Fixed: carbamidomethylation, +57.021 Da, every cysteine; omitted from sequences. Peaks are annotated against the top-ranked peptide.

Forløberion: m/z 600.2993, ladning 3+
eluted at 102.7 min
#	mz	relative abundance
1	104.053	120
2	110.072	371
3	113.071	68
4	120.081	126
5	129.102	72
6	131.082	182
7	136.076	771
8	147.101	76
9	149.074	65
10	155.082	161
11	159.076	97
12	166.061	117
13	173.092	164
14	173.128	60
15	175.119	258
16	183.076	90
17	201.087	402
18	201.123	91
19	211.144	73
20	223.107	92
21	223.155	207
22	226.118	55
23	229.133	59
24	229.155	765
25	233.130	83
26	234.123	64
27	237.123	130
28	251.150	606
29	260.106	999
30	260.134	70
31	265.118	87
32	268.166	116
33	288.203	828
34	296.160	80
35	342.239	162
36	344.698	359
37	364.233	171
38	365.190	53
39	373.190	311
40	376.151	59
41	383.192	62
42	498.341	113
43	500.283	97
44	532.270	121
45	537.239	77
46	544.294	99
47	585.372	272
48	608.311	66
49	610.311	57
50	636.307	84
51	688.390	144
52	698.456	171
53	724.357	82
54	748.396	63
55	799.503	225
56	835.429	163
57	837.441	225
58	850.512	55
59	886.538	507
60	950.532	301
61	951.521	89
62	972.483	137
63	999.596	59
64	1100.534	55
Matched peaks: 110.072 -> Imm-H, 120.081 -> Imm-F, 131.082 -> a2, 136.076 -> Imm-Y, 159.076 -> b2, 175.119 -> y1, 288.203 -> y2, 500.283 -> y4, 748.396 -> y6, 835.429 -> y7, 972.483 -> y8, 1100.534 -> y9
Top candidate: ASYTYLQHSTFPDIR, probability 0.99
Modifications: none; Formula: C82H119N21O25; Calculated mass: 1797.8686 Da; Error: +4.1 ppm; Share of listed intensity explained: 26%; From protein: Uncharacterized protein (CHLRE_07g354850v5, A0A2K3DLM1); Protein positions: 125-139; Organism: Chlamydomonas reinhardtii; Stretches of unproven order: A1-S2, Y3-L6, T10-F11, P12-D13

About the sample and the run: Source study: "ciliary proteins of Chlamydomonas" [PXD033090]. Taxon: Chlamydomonas reinhardtii. The digest was prepared with trypsin. Run on Q Exactive HF, fragmented with HCD.